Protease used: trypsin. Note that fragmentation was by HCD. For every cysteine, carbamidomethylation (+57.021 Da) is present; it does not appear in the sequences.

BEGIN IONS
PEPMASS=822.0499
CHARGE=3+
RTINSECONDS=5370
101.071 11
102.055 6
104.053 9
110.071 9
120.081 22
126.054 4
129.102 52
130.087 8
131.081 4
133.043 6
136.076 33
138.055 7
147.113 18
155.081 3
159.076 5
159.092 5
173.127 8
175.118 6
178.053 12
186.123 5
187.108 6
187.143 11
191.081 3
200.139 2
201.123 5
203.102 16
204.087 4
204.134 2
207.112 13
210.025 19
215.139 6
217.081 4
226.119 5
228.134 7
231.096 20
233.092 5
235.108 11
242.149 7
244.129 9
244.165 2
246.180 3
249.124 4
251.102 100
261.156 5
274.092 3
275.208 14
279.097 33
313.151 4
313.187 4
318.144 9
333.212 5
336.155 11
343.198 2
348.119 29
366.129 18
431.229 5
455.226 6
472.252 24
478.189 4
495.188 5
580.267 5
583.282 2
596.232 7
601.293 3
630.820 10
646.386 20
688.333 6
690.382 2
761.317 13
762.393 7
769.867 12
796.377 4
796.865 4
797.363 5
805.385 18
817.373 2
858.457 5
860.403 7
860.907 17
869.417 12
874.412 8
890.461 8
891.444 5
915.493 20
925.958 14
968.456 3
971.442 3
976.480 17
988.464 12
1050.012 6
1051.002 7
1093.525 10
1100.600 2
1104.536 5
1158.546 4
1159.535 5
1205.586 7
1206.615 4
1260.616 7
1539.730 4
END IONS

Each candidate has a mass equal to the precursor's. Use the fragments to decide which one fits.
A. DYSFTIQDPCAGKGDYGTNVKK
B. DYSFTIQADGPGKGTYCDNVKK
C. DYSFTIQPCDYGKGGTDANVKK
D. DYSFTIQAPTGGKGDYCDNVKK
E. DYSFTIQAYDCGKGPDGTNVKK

E, that is, DYSFTIQAYDCGKGPDGTNVKK.

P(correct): 99%
Fragment ions:
147.113: y1
275.208: y2
646.386: y6
858.457: y8
915.493: y9
1100.600: y11
1260.616: y12
630.820: y12++
688.333: y13++
769.867: y14++
805.385: y15++
869.417: y16++
925.958: y17++
976.480: y18++
1050.012: y19++
1093.525: y20++
279.097: b2
366.129: b3
1159.535: b21++
129.102: y1-H2O
130.087: y1-NH3
796.377: y15-H2O++
796.865: y15-NH3++
860.403: y16-H2O++
860.907: y16-NH3++
348.119: b3-H2O
495.188: b4-H2O
596.232: b5-H2O
251.102: a2
131.081: internal-GT-CO
155.081: internal-GP
159.076: internal-GT
186.123: internal-GK
187.143: internal-TI-CO
207.112: internal-SF-CO
215.139: internal-TI
235.108: internal-SF
242.149: internal-IQ
249.124: internal-FT
313.187: internal-IQA
318.144: internal-SFT-H2O
336.155: internal-SFT
343.198: internal-TIQ
101.071: imm. Q
120.081: imm. F
133.043: imm. C(cam)
136.076: imm. Y
797.363: y15-NH3++ M+1